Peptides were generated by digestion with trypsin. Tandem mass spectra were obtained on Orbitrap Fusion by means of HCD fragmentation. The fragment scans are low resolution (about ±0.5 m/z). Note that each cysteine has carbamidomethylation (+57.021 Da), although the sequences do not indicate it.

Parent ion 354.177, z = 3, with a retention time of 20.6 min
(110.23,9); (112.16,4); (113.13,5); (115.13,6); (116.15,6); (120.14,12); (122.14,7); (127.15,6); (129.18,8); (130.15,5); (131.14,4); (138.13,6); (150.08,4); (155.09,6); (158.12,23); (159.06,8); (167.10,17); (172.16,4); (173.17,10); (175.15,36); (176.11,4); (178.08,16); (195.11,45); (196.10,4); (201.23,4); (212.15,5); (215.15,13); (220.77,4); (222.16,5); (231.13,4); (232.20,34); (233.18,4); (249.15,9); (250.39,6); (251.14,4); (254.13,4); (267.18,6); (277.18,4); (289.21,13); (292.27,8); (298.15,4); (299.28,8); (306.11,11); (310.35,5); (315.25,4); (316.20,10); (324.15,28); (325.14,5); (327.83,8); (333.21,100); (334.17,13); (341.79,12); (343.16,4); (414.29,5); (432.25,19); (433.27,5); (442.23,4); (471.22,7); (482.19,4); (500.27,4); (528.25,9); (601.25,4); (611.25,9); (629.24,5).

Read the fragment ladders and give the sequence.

The precursor m/z of 354.177 at charge 3+ translates to a neutral mass of 1059.509 Da.

The y series is read from the C-terminus and starts from water plus a proton (19.018):
y1 175.15: +156.13 = R
y2 232.20: +57.05 = G
y3 333.21: +101.01 = T
y4 432.25: +99.04 = V
Interval from the last y ion to the full peptide (MH+): 628.27 = a gap of unknown composition

The b series is read from the N-terminus and starts from a proton (1.007):
b2 195.11: +194.10 = a gap that fits G + H, or P + P (order open)
b3 324.15: +129.04 = E
b4 471.22: +147.07 = F
b5 528.25: +57.03 = G
b6 629.24: +100.99 = T

These singly charged ions give only part of the sequence: [194.10 Da]EFGTVTGR.

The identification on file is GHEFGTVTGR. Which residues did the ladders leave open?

The gap of 194.10 is GH, calculated 194.080.
The whole peptide comes to 1059.510 Da, against 1059.509 measured.

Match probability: 0.99
Matched peaks:
110.23  immonium H
120.14  immonium F
158.12  y1-NH3
167.10  a2 or y3^2+
175.15  y1
195.11  b2
215.15  y2-NH3
232.20  y2
267.18  y5^2+
306.11  b3-H2O or b6-H2O^2+
316.20  y3-NH3
324.15  b3
333.21  y3
414.29  y4-H2O
432.25  y4
433.27  y4 isotope
471.22  b4
528.25  b5
611.25  b6-H2O
629.24  b6